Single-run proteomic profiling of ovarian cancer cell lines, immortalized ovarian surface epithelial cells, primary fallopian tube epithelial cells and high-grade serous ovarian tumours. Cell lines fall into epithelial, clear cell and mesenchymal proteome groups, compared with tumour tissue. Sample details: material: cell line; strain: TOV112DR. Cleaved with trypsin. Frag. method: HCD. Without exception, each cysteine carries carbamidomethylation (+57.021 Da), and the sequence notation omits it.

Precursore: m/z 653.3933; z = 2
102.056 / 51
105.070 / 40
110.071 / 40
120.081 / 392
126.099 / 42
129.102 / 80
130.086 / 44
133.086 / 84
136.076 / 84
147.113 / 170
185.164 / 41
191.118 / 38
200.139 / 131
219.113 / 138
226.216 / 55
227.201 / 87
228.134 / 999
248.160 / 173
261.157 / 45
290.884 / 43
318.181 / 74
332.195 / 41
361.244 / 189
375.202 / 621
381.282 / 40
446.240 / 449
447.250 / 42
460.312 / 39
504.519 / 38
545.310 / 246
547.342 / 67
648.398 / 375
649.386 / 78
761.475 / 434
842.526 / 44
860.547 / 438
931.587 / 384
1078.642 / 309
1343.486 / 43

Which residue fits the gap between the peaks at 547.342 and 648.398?
The gap comes to 101.056. The residue that fits is threonine (T), residue mass 101.048.

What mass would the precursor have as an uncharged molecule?
M = (m/z − 1.00728) × 2 = 1304.772 Da.

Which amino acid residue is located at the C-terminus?
Lysine, symbol K.

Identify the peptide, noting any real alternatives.
(carb)-AIFAVLTSVLTK
Estimated confidence: near certain

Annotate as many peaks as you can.
228.134: b2; 375.202: b3; 446.240: b4; 860.547: y8; 761.475: y7; 120.081: imm(F); 931.587: y9; 648.398: y6; 1078.642: y10; 545.310: b5; 361.244: y3; 248.160: y2; 147.113: y1; 219.113: int. FA; 200.139: a2; 129.102: y1-H2O; 318.181: int. FAV; 547.342: y5; 261.157: int. IF; 130.086: y1-NH3; 842.526: y8-H2O; 332.195: int. IFA; 460.312: y4; 191.118: int. FA-CO

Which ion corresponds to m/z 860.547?
m/z 860.547 is identified as y8, representing the last 8 residues (VLTSVLTK), charge 1+.

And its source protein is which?
General transcription factor 3C polypeptide 3 (GTF3C3, Q9Y5Q9), residues 611 to 622.

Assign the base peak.
At m/z 228.134: b2, corresponding to the first 2 residues (AI), charge 1+.